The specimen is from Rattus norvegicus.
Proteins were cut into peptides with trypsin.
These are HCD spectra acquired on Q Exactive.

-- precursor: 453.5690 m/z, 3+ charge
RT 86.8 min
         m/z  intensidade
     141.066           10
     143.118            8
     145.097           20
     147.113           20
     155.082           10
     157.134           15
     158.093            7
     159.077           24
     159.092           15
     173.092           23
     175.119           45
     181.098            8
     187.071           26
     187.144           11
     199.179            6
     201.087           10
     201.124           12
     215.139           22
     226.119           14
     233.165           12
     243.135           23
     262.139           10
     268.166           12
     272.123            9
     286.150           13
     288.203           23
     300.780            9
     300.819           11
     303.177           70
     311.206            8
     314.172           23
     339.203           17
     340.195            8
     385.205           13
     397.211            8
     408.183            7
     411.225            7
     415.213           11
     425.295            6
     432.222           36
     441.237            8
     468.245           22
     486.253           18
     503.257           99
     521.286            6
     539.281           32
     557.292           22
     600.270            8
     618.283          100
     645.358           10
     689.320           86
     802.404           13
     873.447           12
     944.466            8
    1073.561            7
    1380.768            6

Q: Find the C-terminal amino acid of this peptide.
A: R, that is, arginine.

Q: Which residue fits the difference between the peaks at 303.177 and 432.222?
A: Gap of 129.045 observed, consistent with residue mass 129.043 for glutamate (E).

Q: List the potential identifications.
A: {"ATLEAAIADAEQR": 0.99}

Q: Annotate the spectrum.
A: {"145.097": "a2", "155.082": "b2-H2O", "158.093": "y1-NH3", "159.077": "internal AD-CO", "173.092": "b2", "175.119": "y1", "187.071": "internal AD", "187.144": "internal TL-CO", "201.087": "internal EA", "215.139": "internal TL", "243.135": "internal LE", "268.166": "b3-H2O", "272.123": "internal EAA", "286.150": "y2-NH3", "303.177": "y2", "314.172": "internal LEA", "385.205": "internal LEAA", "397.211": "b4-H2O", "432.222": "y3", "468.245": "b5-H2O", "486.253": "b5", "503.257": "y4", "539.281": "b6-H2O", "557.292": "b6", "600.270": "y5-H2O", "618.283": "y5", "689.320": "y6", "802.404": "y7", "873.447": "y8"}

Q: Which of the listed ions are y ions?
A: y1, y2, y3, y4, y5, y6, y7 and y8.